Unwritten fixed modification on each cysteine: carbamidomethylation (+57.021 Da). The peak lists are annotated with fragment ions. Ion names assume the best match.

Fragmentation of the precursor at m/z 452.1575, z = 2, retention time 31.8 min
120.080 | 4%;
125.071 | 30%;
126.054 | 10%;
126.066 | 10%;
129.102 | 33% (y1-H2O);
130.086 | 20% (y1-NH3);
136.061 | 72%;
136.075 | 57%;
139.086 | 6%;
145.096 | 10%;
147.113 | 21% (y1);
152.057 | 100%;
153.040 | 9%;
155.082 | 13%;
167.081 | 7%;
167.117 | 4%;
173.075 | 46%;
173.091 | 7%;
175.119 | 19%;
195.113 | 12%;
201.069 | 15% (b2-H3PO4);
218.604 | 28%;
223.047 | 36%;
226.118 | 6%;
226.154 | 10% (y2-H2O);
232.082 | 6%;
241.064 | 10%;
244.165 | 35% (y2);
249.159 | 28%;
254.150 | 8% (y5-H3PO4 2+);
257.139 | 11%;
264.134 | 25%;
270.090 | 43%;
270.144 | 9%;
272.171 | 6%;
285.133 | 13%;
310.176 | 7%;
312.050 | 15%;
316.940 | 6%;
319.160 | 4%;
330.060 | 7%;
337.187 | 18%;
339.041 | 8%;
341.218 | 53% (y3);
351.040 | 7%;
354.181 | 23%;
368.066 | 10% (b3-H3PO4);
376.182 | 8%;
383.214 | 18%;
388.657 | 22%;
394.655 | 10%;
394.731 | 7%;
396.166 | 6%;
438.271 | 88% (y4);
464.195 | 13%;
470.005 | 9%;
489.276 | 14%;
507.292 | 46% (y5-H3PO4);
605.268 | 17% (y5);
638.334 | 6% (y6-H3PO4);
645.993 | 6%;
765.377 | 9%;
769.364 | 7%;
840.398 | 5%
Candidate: S(+79.97)MS(+79.97)PPPK (confidence 99%)
Theoretical neutral mass: 902.3010 Da
Cleavages seen: 5 of 6
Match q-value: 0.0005
Protein match: Serine/arginine-rich splicing factor 6 (Srsf6, Q3TWW8)
Location: 314-320
Species: Mus musculus
Residues the ladder does not order: S1-M2

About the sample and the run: Sample source (organism): Mus musculus. Sample conditions: extract: phosphopeptides (titanium dioxide enrichment). Peptides were generated by digestion with trypsin. The measurements were made on Q Exactive.